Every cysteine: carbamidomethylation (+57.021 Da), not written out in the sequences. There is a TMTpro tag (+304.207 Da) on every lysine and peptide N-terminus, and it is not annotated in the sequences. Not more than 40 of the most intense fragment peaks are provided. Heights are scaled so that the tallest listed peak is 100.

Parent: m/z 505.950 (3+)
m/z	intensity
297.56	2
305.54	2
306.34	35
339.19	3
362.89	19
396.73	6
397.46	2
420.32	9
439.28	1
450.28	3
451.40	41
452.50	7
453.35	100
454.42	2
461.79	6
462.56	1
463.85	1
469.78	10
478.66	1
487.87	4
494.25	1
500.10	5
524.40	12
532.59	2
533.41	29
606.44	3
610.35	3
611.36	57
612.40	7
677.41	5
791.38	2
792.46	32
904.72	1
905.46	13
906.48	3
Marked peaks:
306.34,y2^2
339.19,b4^2
362.89,y3^2
396.73,b5^2
420.32,y4^2
451.40,y1
452.50,y1 iso1
453.35,b6^2
500.10,prec-H2O^3
524.40,b7-H2O^2
533.41,b7^2
606.44,b3
611.36,y2
612.40,y2 iso1
677.41,b4
792.46,b5
905.46,b6
906.48,b6 iso1
Candidate: TEAADLCK (prob. 0.99)
Modified residues: only the fixed ones
Bonds covered: 5 of 7
Observed mass: 1514.828 Da

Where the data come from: Organism(s): Homo sapiens. Urea lysis, reduction/alkylation, LysC/trypsin digestion, TMTpro 16-plex labelling, high-pH RP fractionation (24 proteome fractions; Fe-NTA then TiO2 phosphoenrichment), nanoLC C18 120 min on Orbitrap Fusion Lumos, SPS-MS3 for proteome, HCD MS2 for phosphoproteome. The sample: material: cultured cells; health: pancreatic ductal adenocarcinoma (KRAS mutant); extract: total peptides (global proteome); multiplexed conditions: SCH772984 1 uM vs vehicle (DMSO), 1 h and 24 h; fraction: 15. Digestion: trypsin. Spectra were acquired by CID fragmentation; the instrument was Orbitrap Fusion Lumos. Fragments were measured at unit resolution, so match them within 0.5 m/z.